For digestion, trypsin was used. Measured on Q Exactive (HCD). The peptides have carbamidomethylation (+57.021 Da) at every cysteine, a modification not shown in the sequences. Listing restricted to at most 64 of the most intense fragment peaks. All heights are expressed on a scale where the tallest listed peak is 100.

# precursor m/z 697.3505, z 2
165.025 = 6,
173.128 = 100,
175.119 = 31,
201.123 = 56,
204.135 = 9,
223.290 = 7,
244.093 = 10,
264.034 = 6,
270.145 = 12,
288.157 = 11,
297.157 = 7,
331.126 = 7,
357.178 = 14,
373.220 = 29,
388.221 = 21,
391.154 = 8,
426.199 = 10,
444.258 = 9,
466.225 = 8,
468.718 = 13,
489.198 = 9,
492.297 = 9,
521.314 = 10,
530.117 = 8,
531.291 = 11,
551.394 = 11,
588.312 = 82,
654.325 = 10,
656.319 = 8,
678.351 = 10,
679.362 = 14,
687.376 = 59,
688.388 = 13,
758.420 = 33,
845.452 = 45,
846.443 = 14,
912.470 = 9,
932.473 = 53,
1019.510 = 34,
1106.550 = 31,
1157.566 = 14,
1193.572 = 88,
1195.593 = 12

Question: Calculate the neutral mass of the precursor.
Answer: Take the m/z, subtract 1.00728, multiply what remains by 2, and you get 1392.686 Da.

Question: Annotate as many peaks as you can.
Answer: y1 at 175.119, y3 at 373.220, y4 at 444.258, y5 at 531.291, y6 at 588.312, y7 at 687.376, y8 at 758.420, y9 at 845.452, y10 at 932.473, y11 at 1019.510, y12 at 1106.550, y13 at 1193.572, b2 at 201.123, b3 at 288.157, b3-H2O at 270.145, b4-H2O at 357.178, a2 at 173.128

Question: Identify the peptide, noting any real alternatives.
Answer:
#1 SISSSSSAVGSAPTR, high, 99%

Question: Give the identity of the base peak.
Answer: The peak at m/z 173.128 belongs to a2, i.e. the first 2 residues (SI), charge 1+, minus CO.

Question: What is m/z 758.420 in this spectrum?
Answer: At m/z 758.420: y8, corresponding to the last 8 residues (AVGSAPTR), charge 1+.